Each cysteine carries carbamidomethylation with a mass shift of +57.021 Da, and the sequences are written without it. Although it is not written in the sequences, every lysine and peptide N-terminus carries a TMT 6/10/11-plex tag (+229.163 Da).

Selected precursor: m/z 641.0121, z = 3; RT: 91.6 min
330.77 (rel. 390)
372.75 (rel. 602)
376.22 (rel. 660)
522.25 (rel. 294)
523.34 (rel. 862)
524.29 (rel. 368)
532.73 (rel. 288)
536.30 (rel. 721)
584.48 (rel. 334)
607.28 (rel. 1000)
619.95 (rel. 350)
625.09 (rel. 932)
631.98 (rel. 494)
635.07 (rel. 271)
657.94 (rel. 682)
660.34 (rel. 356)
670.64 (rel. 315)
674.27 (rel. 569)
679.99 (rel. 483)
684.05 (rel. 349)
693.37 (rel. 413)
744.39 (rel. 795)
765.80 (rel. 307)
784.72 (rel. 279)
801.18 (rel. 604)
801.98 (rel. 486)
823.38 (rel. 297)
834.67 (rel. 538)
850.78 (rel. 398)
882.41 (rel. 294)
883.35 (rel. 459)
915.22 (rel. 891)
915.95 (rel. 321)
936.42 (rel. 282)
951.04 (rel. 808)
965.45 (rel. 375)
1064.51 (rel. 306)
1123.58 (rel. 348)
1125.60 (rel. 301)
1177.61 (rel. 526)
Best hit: DSELYQVLHACK (99%)
PTMs: only the fixed ones
Molecular formula: C79[13C]8H139N19[15N]2O25S
Calculated mass: 1920.0181 Da
Share of listed intensity explained: 34%
Backbone bonds with an ion: 7 of 11
Species: Homo sapiens
Precursor neutral mass: 1920.014 Da
Assignments:
y1	376.22
b7²⁺	532.73
y2	536.30
y3	607.28
prec-H2O³⁺	635.07
b9²⁺	657.94
b4	674.27
b10²⁺	693.37
y4	744.39
b6	965.45
b7	1064.51
b8	1177.61

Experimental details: Taxon: Homo sapiens. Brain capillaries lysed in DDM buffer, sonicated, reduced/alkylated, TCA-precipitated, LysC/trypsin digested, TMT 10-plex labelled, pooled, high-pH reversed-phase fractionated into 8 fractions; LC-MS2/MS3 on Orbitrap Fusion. Digest: trypsin. The measurements used Orbitrap Fusion as the mass spectrometer and CID for fragmentation. Fragment tolerance: 0.5 m/z.